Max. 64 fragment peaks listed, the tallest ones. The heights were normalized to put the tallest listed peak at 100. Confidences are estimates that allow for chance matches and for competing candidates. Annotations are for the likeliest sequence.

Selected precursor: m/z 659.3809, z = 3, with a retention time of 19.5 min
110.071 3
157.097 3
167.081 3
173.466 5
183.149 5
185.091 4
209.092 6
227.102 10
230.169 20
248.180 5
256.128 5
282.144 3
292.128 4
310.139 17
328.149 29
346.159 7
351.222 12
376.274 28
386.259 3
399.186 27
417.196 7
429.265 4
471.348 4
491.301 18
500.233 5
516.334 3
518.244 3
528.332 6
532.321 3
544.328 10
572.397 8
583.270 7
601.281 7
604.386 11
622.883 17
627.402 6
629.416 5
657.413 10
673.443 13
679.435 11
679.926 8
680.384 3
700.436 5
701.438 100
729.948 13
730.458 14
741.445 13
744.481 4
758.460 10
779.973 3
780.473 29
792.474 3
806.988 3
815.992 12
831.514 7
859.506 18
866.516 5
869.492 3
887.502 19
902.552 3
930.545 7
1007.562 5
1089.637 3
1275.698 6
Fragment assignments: 376.27: y1 | 491.30: y2 | 604.39: y3 | 701.44: y4 | 351.22: y4^2+ | 887.50: y6 | 622.88: y7^2+ | 729.95: y9^2+ | 780.47: y10^2+ | 815.99: y11^2+ | 544.33: y11^3+ | 866.52: y12^2+ | 346.16: b3 | 417.20: b4 | 518.24: b5 | 1089.64: b8 | 1275.70: b10 | 869.49: y6-H2O | 806.99: y11-H2O^2+ | 227.10: b2-H2O | 328.15: b3-H2O | 399.19: b4-H2O | 500.23: b5-H2O | 601.28: b6-H2O | 471.35: LK[TMT6plex] internal | 572.40: TLK[TMT6plex] internal | 629.42: TLK[TMT6plex]G internal | 657.41: LK[TMT6plex]GE internal | 673.44: TTLK[TMT6plex] internal | 230.17: whole tag
Top candidate: [Acetyl]-TTTATTLK[TMT6plex]GEPLDK[TMT6plex] [very high]
Modifications: acetylation on the N-terminus, a TMT 6/10/11-plex tag on K8 and a TMT 6/10/11-plex tag on K14 | Chemical formula: C81[13C]8H152N18[15N]2O29 | Precursor mass error: -1.7 ppm | Backbone bonds with an ion: 10 of 13 | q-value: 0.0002 | Taxon: Chaetomium thermophilum | Precursor neutral mass: 1975.121 Da

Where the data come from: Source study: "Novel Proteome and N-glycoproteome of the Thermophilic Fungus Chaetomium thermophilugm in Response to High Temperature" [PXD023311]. Sample origin: Thermochaetoides thermophila. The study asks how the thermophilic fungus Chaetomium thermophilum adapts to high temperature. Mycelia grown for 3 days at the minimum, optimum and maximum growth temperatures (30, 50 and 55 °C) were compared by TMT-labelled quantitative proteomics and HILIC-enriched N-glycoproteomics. Conditions of this sample: strain: CGMCC 3.17990; material: mycelium; medium: CCM medium; time: 3 days growth; temperature: 30, 50 and 55 °C mixed in one TMT set; fraction: 14. Proteins were subjected to digestion with trypsin. For these measurements the instrument was Q Exactive Plus and fragmentation was done by HCD.